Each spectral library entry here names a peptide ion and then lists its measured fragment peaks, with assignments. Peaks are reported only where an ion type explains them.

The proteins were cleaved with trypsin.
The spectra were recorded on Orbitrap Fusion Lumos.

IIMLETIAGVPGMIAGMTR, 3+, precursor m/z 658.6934
155.081 (17)(int. PG) 157.134 (6)(int. IA-CO) 175.119 (17)(y1+) 185.128 (7)(int. IA)
187.144 (5)(int. TI-CO) 197.128 (6)(int. VP) 199.180 (24)(a2+) 215.139 (10)(int. TI)
227.175 (16)(b2+) 228.134 (4)(int. AGV) 243.134 (11)(int. LE) 245.133 (7)(int. IM)
259.140 (5)(y2-NH3+) 276.167 (6)(y2+) 286.121 (16)(int. PGM) 374.175 (6)(int. MLE)
467.237 (34)(y9++) 535.267 (52)(y5+) 648.351 (23)(y6+) 683.378 (12)(b6-H2O+)
701.389 (9)(b6+) 779.394 (12)(y7+) 796.465 (6)(b7-H2O+) 836.411 (38)(y8+)
924.516 (6)(b9-H2O+) 933.465 (100)(y9+)
Estimated confidence: 99%

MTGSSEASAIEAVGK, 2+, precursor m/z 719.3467
129.102 (100)(y1-H2O+) 130.086 (18)(y1-NH3+) 147.112 (42)(y1+) 186.124 (13)(y2-H2O+)
187.108 (10)(y2-NH3+) 204.134 (40)(y2+) 205.100 (48)(a2+) 233.095 (29)(b2+)
272.105 (19)(b3-H2O+) 303.202 (13)(y3+) 374.239 (27)(y4+) 503.281 (43)(y5+)
616.366 (18)(y6+) 687.405 (16)(y7+) 774.433 (37)(y8+) 845.468 (47)(y9+)
974.509 (24)(y10+) 1061.545 (30)(y11+) 1205.598 (41)(y13+) 1306.640 (17)(y14+)
Estimated confidence: 99%